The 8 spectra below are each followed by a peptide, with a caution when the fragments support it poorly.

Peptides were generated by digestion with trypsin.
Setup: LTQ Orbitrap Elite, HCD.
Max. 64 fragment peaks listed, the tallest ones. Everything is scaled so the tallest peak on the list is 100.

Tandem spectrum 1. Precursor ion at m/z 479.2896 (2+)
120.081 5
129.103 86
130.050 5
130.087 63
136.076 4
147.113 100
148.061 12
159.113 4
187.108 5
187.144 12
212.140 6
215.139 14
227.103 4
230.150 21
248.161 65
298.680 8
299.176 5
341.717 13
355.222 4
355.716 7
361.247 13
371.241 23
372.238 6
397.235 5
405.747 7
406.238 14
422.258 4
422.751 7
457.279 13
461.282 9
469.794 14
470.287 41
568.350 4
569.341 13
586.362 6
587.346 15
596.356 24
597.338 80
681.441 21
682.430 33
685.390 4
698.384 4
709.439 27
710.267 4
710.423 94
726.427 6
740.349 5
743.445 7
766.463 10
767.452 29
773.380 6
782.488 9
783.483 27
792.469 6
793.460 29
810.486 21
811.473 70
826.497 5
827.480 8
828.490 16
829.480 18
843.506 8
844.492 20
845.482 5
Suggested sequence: LTRPQ[+0.9840]LTK - near certain
Labelled peaks: 147.113 = y1+ | 248.161 = y2+ | 361.247 = y3+ | 587.346 = y5+ | 743.445 = y6+ | 844.492 = y7+ | 422.751 = y7++ | 215.139 = b2+ | 371.241 = b3+ | 597.338 = b5+ | 299.176 = b5++ | 710.423 = b6+ | 355.716 = b6++ | 811.473 = b7+ | 406.238 = b7++ | 129.103 = y1-H2O+ | 130.087 = y1-NH3+ | 230.150 = y2-H2O+ | 569.341 = y5-H2O+ | 726.427 = y6-NH3+ | 827.480 = y7-NH3+ | 793.460 = b7-H2O+ | 397.235 = b7-H2O++ | 187.144 = a2+ | 682.430 = a6+ | 470.287 = precursor-H2O++ | 227.103 = int PQ[+0.9840]

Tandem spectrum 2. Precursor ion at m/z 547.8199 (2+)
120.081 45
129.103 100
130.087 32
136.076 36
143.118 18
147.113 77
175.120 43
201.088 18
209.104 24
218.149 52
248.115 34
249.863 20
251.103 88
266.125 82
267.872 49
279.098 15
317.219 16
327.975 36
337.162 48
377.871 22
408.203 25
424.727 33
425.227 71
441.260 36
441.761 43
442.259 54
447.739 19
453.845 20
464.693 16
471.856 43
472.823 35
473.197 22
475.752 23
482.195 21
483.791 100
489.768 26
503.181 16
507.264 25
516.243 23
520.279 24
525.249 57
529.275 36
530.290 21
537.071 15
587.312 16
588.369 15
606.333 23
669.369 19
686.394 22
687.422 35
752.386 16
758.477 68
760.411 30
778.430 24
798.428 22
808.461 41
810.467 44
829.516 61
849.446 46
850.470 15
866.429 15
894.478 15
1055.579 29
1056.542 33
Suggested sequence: GAHAAVVTAVAK - near certain
Labelled peaks: 147.113 = y1+ | 218.149 = y2+ | 317.219 = y3+ | 588.369 = y6+ | 758.477 = y8+ | 829.516 = y9+ | 483.791 = y10++ | 266.125 = b3+ | 337.162 = b4+ | 408.203 = b5+ | 507.264 = b6+ | 606.333 = b7+ | 778.430 = b9+ | 129.103 = y1-H2O+ | 130.087 = y1-NH3+ | 248.115 = b3-H2O+ | 760.411 = b9-H2O+

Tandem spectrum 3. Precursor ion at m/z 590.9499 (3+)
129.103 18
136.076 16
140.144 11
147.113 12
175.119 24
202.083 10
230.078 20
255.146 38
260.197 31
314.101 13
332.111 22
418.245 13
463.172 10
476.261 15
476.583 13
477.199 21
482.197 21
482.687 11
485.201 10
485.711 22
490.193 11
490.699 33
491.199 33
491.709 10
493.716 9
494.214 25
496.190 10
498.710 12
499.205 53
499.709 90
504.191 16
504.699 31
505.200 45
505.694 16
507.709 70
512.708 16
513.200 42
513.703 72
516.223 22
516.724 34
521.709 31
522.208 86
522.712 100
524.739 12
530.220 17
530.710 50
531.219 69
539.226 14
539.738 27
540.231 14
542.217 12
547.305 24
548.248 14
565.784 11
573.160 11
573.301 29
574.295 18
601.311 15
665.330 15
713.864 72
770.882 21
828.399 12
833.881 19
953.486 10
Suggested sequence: NDNPQAASRPWDKDR isolated at M+1 - very likely
Labelled peaks: 175.119 = y1+ | 418.245 = y3+ | 565.784 = y9++ | 601.311 = y10++ | 665.330 = y11++ | 713.864 = y12++ | 770.882 = y13++ | 828.399 = y14++ | 230.078 = b2+ | 202.083 = a2+

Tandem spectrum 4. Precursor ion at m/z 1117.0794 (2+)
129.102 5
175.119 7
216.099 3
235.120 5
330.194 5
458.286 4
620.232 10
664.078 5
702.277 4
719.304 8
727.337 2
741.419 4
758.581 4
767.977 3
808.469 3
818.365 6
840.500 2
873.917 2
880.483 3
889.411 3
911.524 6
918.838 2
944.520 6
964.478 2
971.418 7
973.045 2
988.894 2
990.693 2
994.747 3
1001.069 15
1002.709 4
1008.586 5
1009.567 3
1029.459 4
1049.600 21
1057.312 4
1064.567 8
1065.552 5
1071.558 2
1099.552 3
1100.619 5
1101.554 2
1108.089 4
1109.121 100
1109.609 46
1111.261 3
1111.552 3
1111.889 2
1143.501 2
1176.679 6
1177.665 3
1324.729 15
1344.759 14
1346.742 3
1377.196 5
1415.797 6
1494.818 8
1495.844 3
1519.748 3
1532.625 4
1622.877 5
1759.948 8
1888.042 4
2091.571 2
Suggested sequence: [+57.0215]-FGQDDVVAPAPAPAPAPVVETK - long shot
Labelled peaks: 911.524 = y9+ | 1008.586 = y10+ | 1176.679 = y12+ | 1344.759 = y14+ | 1415.797 = y15+ | 620.232 = b5+ | 719.304 = b6+ | 818.365 = b7+ | 889.411 = b8+ | 129.102 = y1-H2O+ | 702.277 = b6-NH3+ | 1108.089 = precursor-H2O++

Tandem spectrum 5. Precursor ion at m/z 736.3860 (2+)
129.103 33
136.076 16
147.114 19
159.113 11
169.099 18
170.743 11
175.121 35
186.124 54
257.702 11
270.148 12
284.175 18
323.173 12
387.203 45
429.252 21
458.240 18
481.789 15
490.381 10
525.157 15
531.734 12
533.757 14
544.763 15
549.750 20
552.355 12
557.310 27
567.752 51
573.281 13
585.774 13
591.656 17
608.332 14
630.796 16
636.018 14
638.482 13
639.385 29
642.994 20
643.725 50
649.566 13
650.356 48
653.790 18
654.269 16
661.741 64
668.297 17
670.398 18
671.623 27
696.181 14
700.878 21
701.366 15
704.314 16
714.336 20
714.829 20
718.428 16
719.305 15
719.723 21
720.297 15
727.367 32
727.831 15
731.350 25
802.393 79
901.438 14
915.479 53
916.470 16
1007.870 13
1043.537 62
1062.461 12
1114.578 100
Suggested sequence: no reliable match

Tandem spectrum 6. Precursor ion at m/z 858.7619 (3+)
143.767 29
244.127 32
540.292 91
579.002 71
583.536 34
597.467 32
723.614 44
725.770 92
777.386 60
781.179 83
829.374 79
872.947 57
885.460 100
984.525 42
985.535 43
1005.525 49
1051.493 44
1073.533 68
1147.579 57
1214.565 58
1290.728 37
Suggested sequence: AVAGEHTYPDKGSLYVATTHTQAR isolated at M+1 - toss-up
Labelled peaks: 885.460 = y8+ | 984.525 = y9+ | 1147.579 = y10+ | 872.947 = y16++ | 1073.533 = y19++ | 829.374 = b8+ | 985.535 = y9+ M+1

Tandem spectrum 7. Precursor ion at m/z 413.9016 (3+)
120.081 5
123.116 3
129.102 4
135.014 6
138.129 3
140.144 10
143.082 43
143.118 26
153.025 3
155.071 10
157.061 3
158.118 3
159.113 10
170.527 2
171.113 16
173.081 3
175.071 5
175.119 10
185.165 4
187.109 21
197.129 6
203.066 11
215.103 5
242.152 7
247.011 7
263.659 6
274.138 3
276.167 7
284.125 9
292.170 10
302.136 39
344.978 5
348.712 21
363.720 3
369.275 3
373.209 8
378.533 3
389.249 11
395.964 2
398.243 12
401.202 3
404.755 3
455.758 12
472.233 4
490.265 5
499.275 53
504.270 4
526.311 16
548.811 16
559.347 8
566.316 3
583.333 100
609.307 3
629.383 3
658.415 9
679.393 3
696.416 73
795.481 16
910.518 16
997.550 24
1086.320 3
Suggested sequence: AAVSDVLGHLTR isolated at M+1 - near certain
Labelled peaks: 175.119 = y1+ | 276.167 = y2+ | 389.249 = y3+ | 526.311 = y4+ | 263.659 = y4++ | 583.333 = y5+ | 292.170 = y5++ | 696.416 = y6+ | 348.712 = y6++ | 795.481 = y7+ | 398.243 = y7++ | 910.518 = y8+ | 455.758 = y8++ | 997.550 = y9+ | 499.275 = y9++ | 548.811 = y10++ | 143.082 = b2+ | 242.152 = b3+ | 679.393 = y6-NH3+ | 490.265 = y9-H2O++ | 143.118 = int AV-CO | 159.113 = int VS-CO | 171.113 = int AV | 175.071 = int SD-CO | 187.109 = int VS | 203.066 = int SD | 215.103 = int DV | 284.125 = int VSD-H2O | 302.136 = int VSD | 401.202 = int VSDV

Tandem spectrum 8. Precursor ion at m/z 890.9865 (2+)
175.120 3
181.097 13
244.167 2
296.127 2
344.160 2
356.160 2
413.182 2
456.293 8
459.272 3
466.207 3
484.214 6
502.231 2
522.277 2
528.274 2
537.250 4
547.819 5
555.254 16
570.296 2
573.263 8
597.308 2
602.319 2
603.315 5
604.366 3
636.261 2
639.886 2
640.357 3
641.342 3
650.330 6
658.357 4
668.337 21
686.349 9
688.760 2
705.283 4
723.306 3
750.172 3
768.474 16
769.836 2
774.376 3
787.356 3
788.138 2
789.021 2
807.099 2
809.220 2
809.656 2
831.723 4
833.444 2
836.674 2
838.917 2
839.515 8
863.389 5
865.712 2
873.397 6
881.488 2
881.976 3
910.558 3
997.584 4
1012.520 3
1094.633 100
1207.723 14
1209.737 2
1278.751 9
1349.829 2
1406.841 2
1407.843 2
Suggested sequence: GTAGSGAALPSAAPSKPALR isolated at M+1 - very likely
Labelled peaks: 175.120 = y1+ | 456.293 = y4+ | 768.474 = y7+ | 839.515 = y8+ | 910.558 = y9+ | 997.584 = y10+ | 1094.633 = y11+ | 547.819 = y11++ | 1207.723 = y12+ | 604.366 = y12++ | 1278.751 = y13+ | 639.886 = y13++ | 502.231 = b7+ | 573.263 = b8+ | 686.349 = b9+ | 1012.520 = b13+ | 356.160 = b5-H2O+ | 413.182 = b6-H2O+ | 484.214 = b7-H2O+ | 555.254 = b8-H2O+ | 668.337 = b9-H2O+ | 658.357 = a9+ | 881.488 = precursor-H2O++ | 881.976 = precursor-NH3++